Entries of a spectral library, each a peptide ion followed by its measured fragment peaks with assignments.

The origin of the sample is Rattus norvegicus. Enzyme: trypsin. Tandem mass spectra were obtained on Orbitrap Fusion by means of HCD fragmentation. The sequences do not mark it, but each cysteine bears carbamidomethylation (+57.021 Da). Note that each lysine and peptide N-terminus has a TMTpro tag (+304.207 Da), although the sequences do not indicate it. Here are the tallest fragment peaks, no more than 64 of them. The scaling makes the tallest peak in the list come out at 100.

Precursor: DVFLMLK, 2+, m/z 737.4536
pico 120.081 intens. 8 [F immonium]
pico 136.076 intens. 4
pico 173.150 intens. 4
pico 173.497 intens. 6
pico 173.502 intens. 11
pico 175.119 intens. 3
pico 179.170 intens. 3
pico 230.170 intens. 47
pico 232.177 intens. 5
pico 233.180 intens. 13
pico 247.144 intens. 4 [internal VF]
pico 261.159 intens. 4 [internal FL]
pico 265.126 intens. 3
pico 285.670 intens. 3
pico 297.202 intens. 3
pico 305.215 intens. 27 [cleaved tag]
pico 322.241 intens. 3
pico 323.225 intens. 5
pico 342.211 intens. 3
pico 348.257 intens. 7
pico 360.228 intens. 7 [internal VFL]
pico 388.288 intens. 11
pico 409.288 intens. 2
pico 410.286 intens. 3
pico 418.298 intens. 2
pico 419.238 intens. 3
pico 419.258 intens. 3
pico 420.242 intens. 100 [b1+]
pico 426.234 intens. 2
pico 434.257 intens. 3
pico 442.273 intens. 4
pico 451.320 intens. 73 [y1+]
pico 491.315 intens. 15 [a2+]
pico 519.310 intens. 52 [b2+]
pico 540.327 intens. 3
pico 541.326 intens. 4
pico 564.404 intens. 43 [y2+]
pico 638.383 intens. 17 [a3+]
pico 653.409 intens. 2
pico 654.411 intens. 3
pico 666.378 intens. 86 [b3+]
pico 695.445 intens. 38 [y3+]
pico 728.448 intens. 3 [precursor-H2O++]
pico 751.467 intens. 14 [a4+]
pico 779.462 intens. 72 [b4+]
pico 800.478 intens. 3
pico 808.528 intens. 16 [y4+]
pico 882.508 intens. 6 [a5+]
pico 900.548 intens. 3
pico 910.503 intens. 56 [b5+]
pico 955.597 intens. 13 [y5+]
pico 995.592 intens. 4 [a6+]
pico 1023.587 intens. 20 [b6+]
pico 1041.601 intens. 4
pico 1054.666 intens. 11 [y6+]
pico 1169.691 intens. 6
pico 1244.736 intens. 7
pico 1300.763 intens. 3
pico 1301.766 intens. 3
pico 1312.765 intens. 6
pico 1313.765 intens. 14
pico 1316.775 intens. 9
pico 1317.776 intens. 12
pico 1318.780 intens. 43
Estimated confidence: 99%